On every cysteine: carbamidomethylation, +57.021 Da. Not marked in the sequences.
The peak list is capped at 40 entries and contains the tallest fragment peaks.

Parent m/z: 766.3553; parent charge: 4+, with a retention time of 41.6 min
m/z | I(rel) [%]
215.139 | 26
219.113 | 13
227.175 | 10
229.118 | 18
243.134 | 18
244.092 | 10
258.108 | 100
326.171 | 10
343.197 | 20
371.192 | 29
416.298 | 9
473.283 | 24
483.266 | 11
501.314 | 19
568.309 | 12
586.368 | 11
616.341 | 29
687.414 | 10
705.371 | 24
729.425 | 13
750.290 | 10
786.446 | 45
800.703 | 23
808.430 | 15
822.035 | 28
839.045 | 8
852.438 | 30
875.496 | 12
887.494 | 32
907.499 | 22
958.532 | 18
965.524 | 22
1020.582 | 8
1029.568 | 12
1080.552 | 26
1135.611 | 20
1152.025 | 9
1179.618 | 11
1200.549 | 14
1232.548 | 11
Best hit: GAEIIDPTNYDRM[Oxidation]DEM[Oxidation]VDLFCELRK - probable, 90%
Mods: oxidation on M13 and oxidation on M16
Formula: C129H204N34O46S3
Monoisotopic mass: 3061.3831 Da
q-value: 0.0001
From protein: Phosphate acetyltransferase (pta, C7GFE6)
Protein's organism: Roseburia intestinalis
Annotation: b3 (258.108), int(IDP) (326.171), a4 (343.197), b4 (371.192), y3 (416.298), y7++ (483.266), y5 (705.371), y19+++ (822.035), y6 (852.438), y7 (965.524), y8 (1080.552), y9 (1179.618), y19-CH4SO++ (1200.549), y19++ (1232.548)

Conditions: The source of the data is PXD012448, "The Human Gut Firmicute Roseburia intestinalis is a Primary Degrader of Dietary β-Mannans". Taxon: Roseburia intestinalis L1-82. The sample: strain: L1-82; genome: PRJNA30005; medium: YCFA with 0.5% glucose; time: mid-exponential phase. The enzyme used for digestion was trypsin. Instrument used: Q Exactive. Fragmentation used: HCD.